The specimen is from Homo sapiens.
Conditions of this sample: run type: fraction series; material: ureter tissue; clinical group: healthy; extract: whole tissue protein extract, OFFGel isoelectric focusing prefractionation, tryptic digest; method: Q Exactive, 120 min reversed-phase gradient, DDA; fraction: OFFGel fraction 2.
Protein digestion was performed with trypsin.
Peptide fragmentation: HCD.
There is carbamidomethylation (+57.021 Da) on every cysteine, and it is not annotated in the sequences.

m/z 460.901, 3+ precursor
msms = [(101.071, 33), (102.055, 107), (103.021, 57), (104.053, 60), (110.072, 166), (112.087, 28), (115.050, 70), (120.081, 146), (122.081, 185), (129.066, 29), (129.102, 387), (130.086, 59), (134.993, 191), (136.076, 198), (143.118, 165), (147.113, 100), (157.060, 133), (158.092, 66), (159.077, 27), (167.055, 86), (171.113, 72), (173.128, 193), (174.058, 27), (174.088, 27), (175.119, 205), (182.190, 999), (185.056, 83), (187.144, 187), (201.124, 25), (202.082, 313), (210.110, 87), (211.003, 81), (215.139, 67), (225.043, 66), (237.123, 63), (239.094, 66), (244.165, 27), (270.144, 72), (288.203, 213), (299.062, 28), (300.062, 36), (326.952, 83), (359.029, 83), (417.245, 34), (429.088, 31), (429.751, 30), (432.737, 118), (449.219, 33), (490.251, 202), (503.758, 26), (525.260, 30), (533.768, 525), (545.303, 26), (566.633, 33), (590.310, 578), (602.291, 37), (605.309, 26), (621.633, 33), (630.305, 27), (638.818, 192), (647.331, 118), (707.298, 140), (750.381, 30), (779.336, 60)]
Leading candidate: SNLSDRYQELR
P(correct): 0.99
Formula: C57H93N19O21
Theoretical neutral mass: 1379.6793 Da
Cleavages seen: 9 of 10
Protein match: Vacuolar protein sorting-associated protein 37C (VPS37C, A5D8V6)
Protein's organism: Homo sapiens
Measured neutral mass: 1379.681 Da
Residues whose order the peaks leave open: R6-Y7
Annotated peaks:
101.071 → imm Q
102.055 → imm E
112.087 → imm R-NH3
136.076 → imm Y
158.092 → y1-NH3
174.088 → a2
175.119 → y1
185.056 → b2-NH3
202.082 → b2
288.203 → y2
417.245 → y3
432.737 → y6²⁺
490.251 → y7²⁺
533.768 → y8²⁺
545.303 → y4
590.310 → y9²⁺
638.818 → y10-NH3²⁺
647.331 → y10²⁺